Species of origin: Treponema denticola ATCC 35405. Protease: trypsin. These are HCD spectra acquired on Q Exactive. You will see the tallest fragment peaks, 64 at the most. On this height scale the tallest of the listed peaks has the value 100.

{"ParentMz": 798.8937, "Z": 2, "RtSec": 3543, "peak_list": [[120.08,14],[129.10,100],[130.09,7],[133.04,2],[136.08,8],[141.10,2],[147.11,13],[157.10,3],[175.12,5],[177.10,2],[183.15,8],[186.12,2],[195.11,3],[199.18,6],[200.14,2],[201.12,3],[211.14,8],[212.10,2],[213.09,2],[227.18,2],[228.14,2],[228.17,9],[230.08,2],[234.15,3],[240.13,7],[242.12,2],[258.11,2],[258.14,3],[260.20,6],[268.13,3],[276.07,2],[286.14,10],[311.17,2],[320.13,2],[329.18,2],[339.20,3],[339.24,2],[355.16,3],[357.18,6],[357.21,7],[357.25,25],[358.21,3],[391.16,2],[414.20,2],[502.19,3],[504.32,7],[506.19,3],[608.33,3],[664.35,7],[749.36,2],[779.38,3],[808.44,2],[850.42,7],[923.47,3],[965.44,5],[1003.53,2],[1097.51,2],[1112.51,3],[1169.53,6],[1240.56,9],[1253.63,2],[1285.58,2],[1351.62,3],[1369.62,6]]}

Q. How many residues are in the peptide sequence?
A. Number of residues: 14.

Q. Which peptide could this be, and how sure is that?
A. VKEAGFDADC[Carbamidomethyl]FPLK - 99%

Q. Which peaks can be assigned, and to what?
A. 120.08 (imm. F), 129.10 (y1-H2O), 130.09 (y1-NH3), 133.04 (imm. C(cam)), 147.11 (y1), 211.14 (b2-NH3), 228.17 (b2), 258.11 (int EAG), 260.20 (y2), 311.17 (int KEA-H2O), 320.13 (int GFD), 329.18 (int KEA), 339.20 (b3-H2O), 339.24 (y3-H2O), 357.21 (b3), 357.25 (y3), 358.21 (int FPL), 391.16 (int AGFD), 504.32 (y4), 664.35 (y5), 749.36 (y13 2+), 779.38 (y6), 850.42 (y7), 965.44 (y8), 1112.51 (y9), 1169.53 (y10), 1240.56 (y11), 1351.62 (y12-H2O), 1369.62 (y12)

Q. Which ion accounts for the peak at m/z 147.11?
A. At m/z 147.11: y1, corresponding to the last residue (K), charge 1+.

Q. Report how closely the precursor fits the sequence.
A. Referenced to the computed m/z of 798.8900, the error is +4.7 ppm.

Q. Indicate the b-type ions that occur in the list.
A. b2 and b3.